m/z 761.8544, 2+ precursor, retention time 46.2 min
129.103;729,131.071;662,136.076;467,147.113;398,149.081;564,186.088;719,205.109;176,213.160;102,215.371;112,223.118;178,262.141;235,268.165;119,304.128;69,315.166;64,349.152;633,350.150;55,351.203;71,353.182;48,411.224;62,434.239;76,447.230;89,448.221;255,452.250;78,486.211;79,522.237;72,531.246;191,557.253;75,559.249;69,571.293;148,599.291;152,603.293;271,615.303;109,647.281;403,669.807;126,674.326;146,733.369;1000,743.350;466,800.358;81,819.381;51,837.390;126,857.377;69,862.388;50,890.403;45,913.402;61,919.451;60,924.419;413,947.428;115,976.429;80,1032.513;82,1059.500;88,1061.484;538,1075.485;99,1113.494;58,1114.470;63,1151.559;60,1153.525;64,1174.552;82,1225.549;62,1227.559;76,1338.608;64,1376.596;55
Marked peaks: y1-H2O (129.103), imm. Y (136.076), y1 (147.113), b2 (186.088), y2 (262.141), b3 (349.152), y3 (448.221), internal-HSNF (486.211), y8-H2O(2+) (522.237), y8(2+) (531.246), y4-NH3 (559.249), b5 (599.291), b7 (800.358), y6-H2O (819.381), y6 (837.390), y7 (924.419), b8 (947.428), y8 (1061.484), b9 (1075.485), y9 (1174.552), b11 (1376.596)
Top candidate: ANYLHSNFQWDK
Reliability: very high
Modified residues: none; Monoisotopic mass: 1521.7001 Da; Backbone bonds with an ion: 10 of 11; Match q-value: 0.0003; Protein match: Elongation factor 2 (PF3D7_1451100, Q8IKW5); Position in protein: 606-617; Protein's organism: Plasmodium falciparum; Precursor neutral mass: 1521.694 Da; Residues the ladder does not order: A1-N2

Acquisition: The sample was obtained from Plasmodium falciparum 3D7. Conditions of this sample: strain: 3D7. Protease for the digest: trypsin. Instrument: Q Exactive HF-X, HCD.